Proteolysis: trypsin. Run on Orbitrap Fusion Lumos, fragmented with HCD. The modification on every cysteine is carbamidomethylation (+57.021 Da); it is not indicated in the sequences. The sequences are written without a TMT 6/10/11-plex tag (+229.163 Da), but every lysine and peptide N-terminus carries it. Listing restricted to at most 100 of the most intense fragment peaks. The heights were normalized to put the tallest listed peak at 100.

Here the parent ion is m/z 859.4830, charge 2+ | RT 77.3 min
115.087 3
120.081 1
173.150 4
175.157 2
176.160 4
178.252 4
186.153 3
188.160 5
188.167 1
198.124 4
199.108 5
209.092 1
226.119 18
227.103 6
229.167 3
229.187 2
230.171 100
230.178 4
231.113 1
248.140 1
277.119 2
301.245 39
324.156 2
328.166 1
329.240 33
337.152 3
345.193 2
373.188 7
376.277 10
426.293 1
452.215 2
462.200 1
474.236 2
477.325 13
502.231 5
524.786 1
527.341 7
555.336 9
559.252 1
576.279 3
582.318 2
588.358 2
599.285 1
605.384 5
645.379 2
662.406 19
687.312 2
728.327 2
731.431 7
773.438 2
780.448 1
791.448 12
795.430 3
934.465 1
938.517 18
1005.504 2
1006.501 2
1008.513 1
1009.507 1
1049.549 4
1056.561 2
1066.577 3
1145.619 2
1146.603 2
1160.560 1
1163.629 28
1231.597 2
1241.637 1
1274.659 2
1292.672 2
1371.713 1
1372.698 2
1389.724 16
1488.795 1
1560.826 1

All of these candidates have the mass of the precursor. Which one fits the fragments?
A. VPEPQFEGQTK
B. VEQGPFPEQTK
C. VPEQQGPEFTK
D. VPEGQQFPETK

VPEPQFEGQTK, labeled A. Number of matched b and y ions: 17 for A, 6 for B, 10 for C and 10 for D.

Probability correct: 99%
Ions assigned:
- immonium F, 120.081
- int PQ-CO, 198.124
- int PE-CO, 199.108
- int PE-H2O, 209.092
- int PQ, 226.119
- int PE, 227.103
- intact tag, 230.171
- int FE, 277.119
- a1, 301.245
- int PEP, 324.156
- b1, 329.240
- int PQF, 373.188
- y1, 376.277
- b2, 426.293
- int PEPQ, 452.215
- int QFEG, 462.200
- y2, 477.325
- int EPQF, 502.231
- y7-H2O++, 524.786
- a3, 527.341
- b3, 555.336
- int PQFEG, 559.252
- y8++, 582.318
- y3-NH3, 588.358
- int PEPQF, 599.285
- y3, 605.384
- y4-NH3, 645.379
- y4, 662.406
- int PQFEGQ, 687.312
- int PEPQFE, 728.327
- y5-H2O, 773.438
- b5, 780.448
- y5, 791.448
- y6, 938.517
- y7-NH3, 1049.549
- b7, 1056.561
- y7, 1066.577
- y8-H2O, 1145.619
- y8-NH3, 1146.603
- y8, 1163.629
- b9, 1241.637
- y9-H2O, 1274.659
- y9, 1292.672
- y10-H2O, 1371.713
- y10-NH3, 1372.698
- y10, 1389.724